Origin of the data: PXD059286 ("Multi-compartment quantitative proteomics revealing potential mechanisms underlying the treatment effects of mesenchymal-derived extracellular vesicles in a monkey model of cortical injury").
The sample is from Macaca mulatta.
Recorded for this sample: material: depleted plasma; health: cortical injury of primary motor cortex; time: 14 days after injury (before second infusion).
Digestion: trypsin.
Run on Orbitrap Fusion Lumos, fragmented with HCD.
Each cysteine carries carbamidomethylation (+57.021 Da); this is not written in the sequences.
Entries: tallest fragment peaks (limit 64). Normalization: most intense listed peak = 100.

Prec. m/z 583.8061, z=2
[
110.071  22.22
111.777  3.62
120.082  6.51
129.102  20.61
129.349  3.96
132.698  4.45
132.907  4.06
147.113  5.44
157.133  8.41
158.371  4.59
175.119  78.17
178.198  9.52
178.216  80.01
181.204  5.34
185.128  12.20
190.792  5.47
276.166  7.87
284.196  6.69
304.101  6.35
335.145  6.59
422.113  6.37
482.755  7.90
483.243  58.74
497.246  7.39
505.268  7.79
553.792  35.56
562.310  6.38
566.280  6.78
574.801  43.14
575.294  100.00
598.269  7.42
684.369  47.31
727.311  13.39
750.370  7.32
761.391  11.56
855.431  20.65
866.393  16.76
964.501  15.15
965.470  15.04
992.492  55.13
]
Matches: {"ALVREDGGGHR": "99%"}
PTMs: none
Molecular formula: C47H79N19O16
Calculated monoisotopic mass: 1165.5952 Da
Share of listed intensity explained: 65%
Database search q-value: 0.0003
Specificity: one end was not made by the enzyme
Residues the ladder does not order: A1-L2
Assigned peaks:
575.294  prec-17^2
175.119  y1
483.243  y5
992.492  b10
684.369  b6
574.801  prec-18^2
110.071  H immonium
855.431  b9
866.393  y8-17
964.501  a10
727.311  y7
185.128  b2
157.133  a2
276.166  b5-18^2
598.269  y6
284.196  b3